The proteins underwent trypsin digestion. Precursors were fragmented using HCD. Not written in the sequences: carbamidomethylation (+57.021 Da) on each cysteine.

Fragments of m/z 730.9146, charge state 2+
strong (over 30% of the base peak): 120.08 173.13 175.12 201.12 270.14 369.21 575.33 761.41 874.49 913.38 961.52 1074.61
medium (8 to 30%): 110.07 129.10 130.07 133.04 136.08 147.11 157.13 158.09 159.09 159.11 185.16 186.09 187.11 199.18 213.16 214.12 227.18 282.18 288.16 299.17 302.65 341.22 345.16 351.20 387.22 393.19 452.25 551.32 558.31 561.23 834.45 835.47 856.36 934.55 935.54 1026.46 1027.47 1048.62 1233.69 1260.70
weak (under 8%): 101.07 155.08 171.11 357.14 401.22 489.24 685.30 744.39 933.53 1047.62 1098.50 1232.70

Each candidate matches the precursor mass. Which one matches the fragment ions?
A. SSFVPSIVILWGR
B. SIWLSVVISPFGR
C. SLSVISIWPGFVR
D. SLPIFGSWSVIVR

Selected: C, SLSVISIWPGFVR. Matching b and y ions: 1 for A, 3 for B, 10 for C and 4 for D.

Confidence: 99%
Identified fragments: y1 at 175.12, y5 at 575.33, y6 at 761.41, y7 at 874.49, y8 at 961.52, y9 at 1074.61, y11 at 1260.70, b2 at 201.12, b3 at 288.16, b4 at 387.22, y1-NH3 at 158.09, y5-NH3 at 558.31, y6-NH3 at 744.39, b3-H2O at 270.14, b4-H2O at 369.21, a2 at 173.13, internal PG at 155.08, internal SV-CO at 159.11, internal VI-CO at 185.16, internal SV at 187.11, internal VI at 213.16, internal PGFV at 401.22, Imm-F at 120.08, Imm-W at 159.09